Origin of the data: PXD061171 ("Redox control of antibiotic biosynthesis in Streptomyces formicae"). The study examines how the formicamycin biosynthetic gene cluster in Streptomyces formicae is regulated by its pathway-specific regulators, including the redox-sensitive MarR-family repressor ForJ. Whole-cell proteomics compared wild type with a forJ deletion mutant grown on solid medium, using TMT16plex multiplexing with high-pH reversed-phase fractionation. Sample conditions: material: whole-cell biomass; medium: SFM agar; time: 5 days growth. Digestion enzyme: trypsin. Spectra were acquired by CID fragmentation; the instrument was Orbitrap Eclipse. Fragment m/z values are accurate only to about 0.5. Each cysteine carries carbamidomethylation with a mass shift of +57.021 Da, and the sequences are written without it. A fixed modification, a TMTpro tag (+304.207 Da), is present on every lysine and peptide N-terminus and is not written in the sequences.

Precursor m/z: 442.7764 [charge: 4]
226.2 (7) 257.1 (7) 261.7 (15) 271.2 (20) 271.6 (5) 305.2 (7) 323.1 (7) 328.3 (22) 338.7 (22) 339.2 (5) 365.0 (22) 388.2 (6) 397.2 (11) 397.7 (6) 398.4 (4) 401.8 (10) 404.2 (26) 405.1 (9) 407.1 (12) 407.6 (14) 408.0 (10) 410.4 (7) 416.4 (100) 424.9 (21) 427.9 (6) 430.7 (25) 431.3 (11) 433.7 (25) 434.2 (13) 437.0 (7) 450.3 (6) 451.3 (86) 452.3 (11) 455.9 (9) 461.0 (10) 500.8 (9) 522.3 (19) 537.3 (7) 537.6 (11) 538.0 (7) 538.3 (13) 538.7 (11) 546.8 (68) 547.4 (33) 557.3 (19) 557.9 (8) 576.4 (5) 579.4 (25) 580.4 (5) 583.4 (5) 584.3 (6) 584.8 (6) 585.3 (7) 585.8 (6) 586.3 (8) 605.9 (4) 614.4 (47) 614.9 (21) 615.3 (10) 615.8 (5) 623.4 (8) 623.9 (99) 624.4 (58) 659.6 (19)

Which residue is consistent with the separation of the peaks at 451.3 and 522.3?
Gap of 71.0 observed, consistent with residue mass 71.0 for alanine (A).

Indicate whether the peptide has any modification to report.
No, none to report.

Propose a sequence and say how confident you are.
VHNLRPAPGAK (confidence 99%)

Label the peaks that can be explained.
271.2 -> b2²⁺; 328.3 -> b3²⁺; 404.2 -> b1; 405.1 -> b1+i; 416.4 -> b9³⁺; 451.3 -> y1; 452.3 -> y1+i; 500.8 -> y7²⁺; 522.3 -> y2; 546.8 -> b7²⁺; 557.3 -> y8²⁺; 579.4 -> y3; 580.4 -> y3+i; 614.4 -> y9²⁺; 623.9 -> b9²⁺; 659.6 -> b10²⁺

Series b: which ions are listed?
b1, b2, b3, b7, b9 and b10.

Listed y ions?
y1, y2, y3, y7, y8 and y9.

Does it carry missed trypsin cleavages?
It has none.